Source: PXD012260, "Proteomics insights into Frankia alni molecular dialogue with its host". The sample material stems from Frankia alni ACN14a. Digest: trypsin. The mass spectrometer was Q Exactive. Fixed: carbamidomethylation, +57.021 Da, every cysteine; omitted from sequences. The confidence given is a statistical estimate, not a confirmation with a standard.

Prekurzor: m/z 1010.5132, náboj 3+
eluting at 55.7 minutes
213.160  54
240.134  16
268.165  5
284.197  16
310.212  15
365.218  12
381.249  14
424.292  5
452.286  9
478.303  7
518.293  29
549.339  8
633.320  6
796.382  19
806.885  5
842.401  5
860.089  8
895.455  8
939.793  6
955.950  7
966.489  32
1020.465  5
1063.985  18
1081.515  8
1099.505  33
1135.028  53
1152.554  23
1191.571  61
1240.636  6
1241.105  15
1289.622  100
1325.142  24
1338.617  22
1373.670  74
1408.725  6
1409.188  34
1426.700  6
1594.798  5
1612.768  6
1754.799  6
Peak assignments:
m/z 518.29: y4
m/z 633.32: y5
m/z 796.38: y6
m/z 895.46: y7
m/z 966.49: y8
m/z 1081.52: y9
m/z 1152.55: y10
m/z 1338.62: y12
m/z 1754.80: y16
m/z 955.95: y17(2+)
m/z 1020.47: y18(2+)
m/z 1063.99: y19(2+)
m/z 1099.51: y20(2+)
m/z 1135.03: y21(2+)
m/z 1191.57: y22(2+)
m/z 1241.11: y23(2+)
m/z 1289.62: y24(2+)
m/z 1325.14: y25(2+)
m/z 1373.67: y26(2+)
m/z 1409.19: y27(2+)
m/z 939.79: y27(3+)
m/z 213.16: b2
m/z 284.20: b3
m/z 381.25: b4
m/z 452.29: b5
m/z 549.34: b6
m/z 424.29: a5
m/z 240.13: int APA
m/z 268.17: int VAP
m/z 310.21: int PVL
m/z 365.22: int PAPV
m/z 478.30: int PAPVL
Putative peptide: LVAPAPVLAASERPFGDADADAVYDTLER - confident
PTMs: none; Chemical formula: C134H209N35O45; Calculated mass: 3028.5142 Da; Precursor mass error: +1.2 ppm; Backbone bonds with an ion: 20 of 28; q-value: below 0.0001; Source protein: NADH-quinone oxidoreductase subunit C (nuoC, Q0RRW6); Location: 58-86; Taxon: Frankia alni; Precursor neutral mass: 3028.518 Da